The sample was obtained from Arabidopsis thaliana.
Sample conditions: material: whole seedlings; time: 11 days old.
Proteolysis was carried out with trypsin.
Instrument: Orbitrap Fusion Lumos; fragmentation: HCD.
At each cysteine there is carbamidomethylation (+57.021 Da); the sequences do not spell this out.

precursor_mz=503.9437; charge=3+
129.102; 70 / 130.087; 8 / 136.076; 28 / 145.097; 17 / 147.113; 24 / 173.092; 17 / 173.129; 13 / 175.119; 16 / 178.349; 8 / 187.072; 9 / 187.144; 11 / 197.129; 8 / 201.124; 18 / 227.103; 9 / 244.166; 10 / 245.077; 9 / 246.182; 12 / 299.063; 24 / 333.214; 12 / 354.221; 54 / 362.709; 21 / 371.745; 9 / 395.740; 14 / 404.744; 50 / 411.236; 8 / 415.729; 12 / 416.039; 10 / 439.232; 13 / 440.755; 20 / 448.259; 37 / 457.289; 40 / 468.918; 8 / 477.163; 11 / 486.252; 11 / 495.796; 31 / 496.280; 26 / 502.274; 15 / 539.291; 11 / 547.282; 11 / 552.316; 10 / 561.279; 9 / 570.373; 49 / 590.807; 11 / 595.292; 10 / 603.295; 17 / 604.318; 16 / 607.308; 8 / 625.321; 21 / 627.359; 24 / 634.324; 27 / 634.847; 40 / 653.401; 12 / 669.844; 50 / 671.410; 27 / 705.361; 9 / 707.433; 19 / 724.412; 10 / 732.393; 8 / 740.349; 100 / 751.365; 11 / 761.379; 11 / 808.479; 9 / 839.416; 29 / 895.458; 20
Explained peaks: 129.102 [b2 2+], 130.087 [y1-NH3], 136.076 [imm(Y)], 147.113 [y1], 246.182 [y2], 333.214 [y3], 496.280 [y4], 607.308 [y5-H2O], 625.321 [y5], 653.401 [b6-H2O], 671.410 [b6], 740.349 [y6], 839.416 [y7]
Top candidate: KKLEATVDEYSVK
How sure: 99%
Alternatives: -
Modifications: none
Precursor mass error: +0.4 ppm
Observed mass: 1508.809 Da